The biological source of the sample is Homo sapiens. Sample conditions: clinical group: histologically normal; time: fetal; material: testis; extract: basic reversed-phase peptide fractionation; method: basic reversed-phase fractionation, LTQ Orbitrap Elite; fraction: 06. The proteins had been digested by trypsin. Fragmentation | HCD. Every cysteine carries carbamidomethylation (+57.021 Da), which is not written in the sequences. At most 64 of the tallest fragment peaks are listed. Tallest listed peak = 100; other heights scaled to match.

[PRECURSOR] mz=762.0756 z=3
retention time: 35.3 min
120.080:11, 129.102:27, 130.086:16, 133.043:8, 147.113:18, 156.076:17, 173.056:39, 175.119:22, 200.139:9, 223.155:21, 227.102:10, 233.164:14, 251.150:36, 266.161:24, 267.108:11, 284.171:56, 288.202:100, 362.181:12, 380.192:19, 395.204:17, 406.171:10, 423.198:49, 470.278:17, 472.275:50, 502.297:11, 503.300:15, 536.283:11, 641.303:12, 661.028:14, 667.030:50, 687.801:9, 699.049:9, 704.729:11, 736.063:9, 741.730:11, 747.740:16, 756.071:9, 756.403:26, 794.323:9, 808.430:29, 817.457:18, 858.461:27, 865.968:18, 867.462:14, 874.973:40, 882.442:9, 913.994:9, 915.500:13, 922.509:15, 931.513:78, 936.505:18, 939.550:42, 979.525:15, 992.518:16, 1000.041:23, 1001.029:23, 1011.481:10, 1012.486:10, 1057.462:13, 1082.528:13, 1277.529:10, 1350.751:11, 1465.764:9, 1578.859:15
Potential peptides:
* (carb)-ELHLDNNKLTRVPGGLAEHK (prob. 0.90)
Theoretical neutral mass: 2283.2084 Da
Error: -1.5 ppm
Bonds covered: 9 of 19
From protein: Decorin (DCN, P07585)
Residues: 273-292
Protein's organism: Homo sapiens
Measured neutral mass: 2283.205 Da
Order not shown by the fragments: N6-V12, P13-A17
Fragment annotation: 147.113 y1 +K | 284.171 y2 +H | 808.430 y8 | 817.457 y15++ | 874.973 y16++ +D | 931.513 y17++ +L | 1000.041 y18++ +H | 667.030 y18+++ | 704.729 y19+++ +L | 173.056 b1 +(carb)-E | 423.198 b3 +LH | 536.283 b4 +L | 936.505 b17++ | 1001.029 b18++ +E | 129.102 y1-H2O | 130.086 y1-NH3 | 266.161 y2-H2O | 865.968 y16-H2O++ | 922.509 y17-H2O++ | 992.518 b18-NH3++ | 395.204 a3 | 756.071 precursor-H2O+++ | 756.403 precursor-NH3+++